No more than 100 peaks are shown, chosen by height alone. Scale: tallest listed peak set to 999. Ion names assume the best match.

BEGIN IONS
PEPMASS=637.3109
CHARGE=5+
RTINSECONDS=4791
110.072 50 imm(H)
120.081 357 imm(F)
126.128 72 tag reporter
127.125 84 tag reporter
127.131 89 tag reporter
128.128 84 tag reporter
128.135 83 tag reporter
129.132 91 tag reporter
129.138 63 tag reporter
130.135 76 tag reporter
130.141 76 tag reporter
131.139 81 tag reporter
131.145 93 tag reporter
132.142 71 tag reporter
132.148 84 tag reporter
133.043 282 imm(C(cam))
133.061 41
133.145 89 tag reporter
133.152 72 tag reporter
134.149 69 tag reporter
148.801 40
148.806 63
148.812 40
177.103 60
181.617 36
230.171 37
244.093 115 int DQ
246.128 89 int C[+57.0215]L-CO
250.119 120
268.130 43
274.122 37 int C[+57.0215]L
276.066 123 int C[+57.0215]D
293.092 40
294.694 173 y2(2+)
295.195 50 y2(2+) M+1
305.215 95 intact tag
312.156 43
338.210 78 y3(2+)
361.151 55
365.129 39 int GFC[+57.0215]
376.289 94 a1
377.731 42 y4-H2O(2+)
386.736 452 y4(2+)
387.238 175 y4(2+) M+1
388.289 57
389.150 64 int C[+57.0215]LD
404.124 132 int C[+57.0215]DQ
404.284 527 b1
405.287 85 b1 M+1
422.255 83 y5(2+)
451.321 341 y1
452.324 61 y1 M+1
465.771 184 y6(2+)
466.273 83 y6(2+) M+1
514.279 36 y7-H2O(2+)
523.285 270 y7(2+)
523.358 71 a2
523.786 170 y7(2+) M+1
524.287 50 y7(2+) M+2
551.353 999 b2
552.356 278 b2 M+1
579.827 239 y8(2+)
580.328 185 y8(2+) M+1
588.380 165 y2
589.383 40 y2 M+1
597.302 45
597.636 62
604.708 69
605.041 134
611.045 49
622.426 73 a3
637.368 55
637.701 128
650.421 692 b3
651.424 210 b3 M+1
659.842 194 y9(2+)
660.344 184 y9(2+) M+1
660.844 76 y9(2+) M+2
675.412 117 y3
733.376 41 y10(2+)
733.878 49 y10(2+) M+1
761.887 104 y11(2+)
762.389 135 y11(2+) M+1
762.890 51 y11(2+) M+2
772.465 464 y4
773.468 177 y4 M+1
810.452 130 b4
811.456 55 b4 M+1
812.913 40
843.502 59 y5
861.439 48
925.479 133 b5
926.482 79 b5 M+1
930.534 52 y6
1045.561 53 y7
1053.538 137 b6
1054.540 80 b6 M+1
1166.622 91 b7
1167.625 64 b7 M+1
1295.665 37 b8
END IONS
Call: [+304.2071]-VFVC[+57.0215]DQLES[+79.9663]PTGFC[+57.0215]LDSAPSHK[+304.2071] (prob. 0.99)
Modifications: a TMTpro tag on the N-terminus, carbamidomethylation on C4, phosphorylation on S9, carbamidomethylation on C14 and a TMTpro tag on K22
Formula: C124[13C]14H215N30[15N]4O45PS2
Precursor mass error: +2.2 ppm
Bond coverage: 19 of 21
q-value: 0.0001
Neutral mass: 3181.518 Da
Stretches of unproven order: S9-T11

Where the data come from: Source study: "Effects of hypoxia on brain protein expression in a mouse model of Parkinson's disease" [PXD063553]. Sample source (organism): Mus musculus. Protease: trypsin. Precursor fragmentation: HCD.